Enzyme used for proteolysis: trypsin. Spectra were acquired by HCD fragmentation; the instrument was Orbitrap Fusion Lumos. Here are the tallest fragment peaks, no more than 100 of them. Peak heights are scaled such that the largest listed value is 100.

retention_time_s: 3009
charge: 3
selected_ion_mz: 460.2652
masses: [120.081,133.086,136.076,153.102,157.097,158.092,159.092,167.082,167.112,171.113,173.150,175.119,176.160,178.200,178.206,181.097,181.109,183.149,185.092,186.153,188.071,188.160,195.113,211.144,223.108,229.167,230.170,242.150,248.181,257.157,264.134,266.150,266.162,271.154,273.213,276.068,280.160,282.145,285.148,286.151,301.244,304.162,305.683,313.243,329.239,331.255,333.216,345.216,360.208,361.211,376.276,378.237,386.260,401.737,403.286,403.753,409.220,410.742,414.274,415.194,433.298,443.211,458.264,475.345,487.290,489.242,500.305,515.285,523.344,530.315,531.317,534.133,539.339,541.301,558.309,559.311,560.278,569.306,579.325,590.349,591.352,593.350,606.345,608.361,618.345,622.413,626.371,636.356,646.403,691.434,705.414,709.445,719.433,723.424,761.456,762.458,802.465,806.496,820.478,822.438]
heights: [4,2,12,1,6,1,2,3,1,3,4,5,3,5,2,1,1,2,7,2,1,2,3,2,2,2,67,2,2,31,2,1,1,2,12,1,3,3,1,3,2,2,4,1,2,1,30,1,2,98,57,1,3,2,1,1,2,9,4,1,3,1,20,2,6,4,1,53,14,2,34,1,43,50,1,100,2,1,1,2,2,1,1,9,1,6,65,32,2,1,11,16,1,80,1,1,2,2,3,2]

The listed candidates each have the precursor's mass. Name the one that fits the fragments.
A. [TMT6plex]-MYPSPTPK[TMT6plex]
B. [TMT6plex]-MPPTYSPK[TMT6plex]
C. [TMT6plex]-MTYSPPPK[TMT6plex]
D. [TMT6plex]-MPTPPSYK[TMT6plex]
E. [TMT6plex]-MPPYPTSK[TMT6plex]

D.

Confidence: near certain, 99%
Annotation:
- b3, 559.311
- b1, 361.211
- y4, 723.424
- cleaved tag, 230.170
- y3, 626.371
- y1, 376.276
- b3-18, 541.301
- y2, 539.339
- a3, 531.317
- a1, 333.216
- b2, 458.264
- immonium Y, 136.076
- y4-18, 705.414
- y3-18, 608.361
- y5^2, 410.742
- internal-PS, 185.092
- internal-PS-28, 157.097
- internal-PP, 195.113
- internal-PPS, 282.145
- y5, 820.478
- internal-PS-18, 167.082
- internal-PPS-18, 264.134
- b6-18, 822.438
- y5-18, 802.465
- y5-18^2, 401.737